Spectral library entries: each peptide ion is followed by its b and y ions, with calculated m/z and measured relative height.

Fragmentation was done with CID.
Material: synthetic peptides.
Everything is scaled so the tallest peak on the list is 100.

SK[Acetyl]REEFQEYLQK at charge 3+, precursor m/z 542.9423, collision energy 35
207.627 2 b3(2+)
258.145 35 b2
272.148 2 b4(2+)
275.171 8 y2
276.163 9 y4(2+)
336.669 20 b5(2+)
340.684 2 y5(2+)
388.255 32 y3
404.714 17 y6(2+)
410.203 42 b6(2+)
414.246 11 b3
474.233 53 b7(2+)
478.248 27 y7(2+)
551.319 43 y4
607.290 1 y9(2+)
620.286 31 b9(2+)
672.331 51 b5
676.828 40 b10(2+)
680.361 100 y5
685.341 41 y10(2+)
740.857 20 b11(2+)
770.394 7 y11(2+)
808.420 51 y6
819.400 33 b6
947.458 7 b7
955.488 10 y7
1076.501 5 b8
1239.564 3 b9
1352.648 2 b10

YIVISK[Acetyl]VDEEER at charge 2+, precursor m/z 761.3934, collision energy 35
277.155 25 b2
304.162 7 y2
373.726 1 b6(2+)
376.223 34 b3
388.675 2 y6(2+)
433.204 11 y3
489.307 16 b4
517.243 5 y8(2+)
545.295 2 b9(2+)
562.247 14 y4
573.786 9 y9(2+)
576.339 8 b5
609.816 2 b10(2+)
623.320 33 y10(2+)
674.338 3 b11(2+)
677.274 51 y5
679.862 2 y11(2+)
746.445 19 b6
776.342 46 y6
845.513 21 b7
946.448 30 y7
960.540 11 b8
1033.480 100 y8
1089.583 11 b9
1146.564 62 y9
1218.625 7 b10
1245.632 39 y10
1347.668 9 b11

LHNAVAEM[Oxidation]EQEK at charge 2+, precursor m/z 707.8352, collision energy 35
251.150 46 b2
276.155 2 y2
365.193 14 b3
404.214 3 y3
405.171 2 y6(2+)
436.230 17 b4
490.224 3 y8(2+)
533.257 5 y4
535.299 37 b5
606.336 16 b6
634.782 3 b11(2+)
651.293 43 y11(2+)
680.292 14 y5
735.378 9 b7
809.335 21 y6
880.372 77 y7
882.414 7 b8
979.440 43 y8
1011.456 6 b9
1050.477 32 y9
1139.515 5 b10
1164.520 100 y10
1268.558 7 b11

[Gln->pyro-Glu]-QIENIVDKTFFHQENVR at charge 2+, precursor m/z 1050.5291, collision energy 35
354.166 6 b3
388.230 11 y3
468.209 28 b4
517.273 13 y4
538.767 2 y8(2+)
581.293 81 b5
589.291 5 y9(2+)
645.331 39 y5
653.339 68 y10(2+)
680.361 13 b6
710.852 8 y11(2+)
760.386 19 y12(2+)
782.390 79 y6
792.396 1 b13(2+)
795.388 1 b7
816.928 10 y13(2+)
856.918 2 b14(2+)
873.950 36 y14(2+)
913.939 2 b15(2+)
923.483 2 b8
929.459 75 y7
938.471 7 y15(2+)
963.473 9 b16(2+)
1024.531 14 b9
1076.527 77 y8
1171.599 4 b10
1177.575 100 y9
1305.670 63 y10
1318.668 2 b11
1420.697 63 y11
1455.727 16 b12
1519.765 31 y12
1583.785 7 b13
1632.849 2 y13
1712.828 6 b14
1826.871 2 b15
1925.939 5 b16

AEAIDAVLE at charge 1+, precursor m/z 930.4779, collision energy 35
385.208 1 b4
500.235 4 b5
546.277 3 y5
571.272 11 b6
659.361 23 y6
670.341 100 b7
730.398 2 y7
783.425 73 b8